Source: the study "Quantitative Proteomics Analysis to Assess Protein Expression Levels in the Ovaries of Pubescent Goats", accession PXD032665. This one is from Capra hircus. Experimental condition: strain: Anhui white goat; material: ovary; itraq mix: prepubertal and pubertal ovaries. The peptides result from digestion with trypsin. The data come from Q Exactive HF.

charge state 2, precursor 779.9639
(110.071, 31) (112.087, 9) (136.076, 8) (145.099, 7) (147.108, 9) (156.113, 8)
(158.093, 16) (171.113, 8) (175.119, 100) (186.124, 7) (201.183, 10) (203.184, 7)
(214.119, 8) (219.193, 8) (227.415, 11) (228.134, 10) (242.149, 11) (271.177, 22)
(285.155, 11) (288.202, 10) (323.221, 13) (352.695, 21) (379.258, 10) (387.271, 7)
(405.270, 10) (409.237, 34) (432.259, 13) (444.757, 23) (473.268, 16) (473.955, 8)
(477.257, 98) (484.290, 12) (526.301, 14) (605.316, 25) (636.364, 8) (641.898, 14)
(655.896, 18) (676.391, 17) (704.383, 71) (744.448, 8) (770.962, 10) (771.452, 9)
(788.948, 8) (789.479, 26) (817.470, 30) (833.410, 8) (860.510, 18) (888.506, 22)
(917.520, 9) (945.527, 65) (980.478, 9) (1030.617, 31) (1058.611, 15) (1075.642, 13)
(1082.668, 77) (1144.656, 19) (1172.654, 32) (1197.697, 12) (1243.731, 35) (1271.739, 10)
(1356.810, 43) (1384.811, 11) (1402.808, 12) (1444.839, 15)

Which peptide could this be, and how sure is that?
(itraq8)-D(cam)AGVIAGLNVLR
Estimated confidence: very likely, 90%

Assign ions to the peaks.
y1 (175.119) | b1 (477.257) | y11 (1082.668) | b4 (704.383) | b7 (945.527) | a11 (1356.810) | a10 (1243.731) | b9 (1172.654) | a8 (1030.617) | b5 (817.470) | a5 (789.479) | b3 (605.316) | y2-NH3 (271.177) | b6 (888.506) | a9 (1144.656) | a6 (860.510) | a4 (676.391) | y1-NH3 (158.093) | b8 (1058.611) | y4-NH3 (484.290) | b11 (1384.811) | IAG internal (242.149) | GLN internal (285.155) | b10 (1271.739) | y2 (288.202) | parent-H2O 2+ (770.962) | LN internal (228.134) | Imm-R-NH3 (112.087) | parent-NH3 2+ (771.452) | NV internal (214.119) | GL internal (171.113) | NV-CO internal (186.124) | y3 (387.271)

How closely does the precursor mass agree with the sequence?
The calculated m/z is 779.9645, so the error is -0.8 ppm.

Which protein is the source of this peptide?
Heat shock 70 kDa protein 1-like (A0A8C2S0T3), residues 162 to 173 (other genes whose proteins hold it: 7).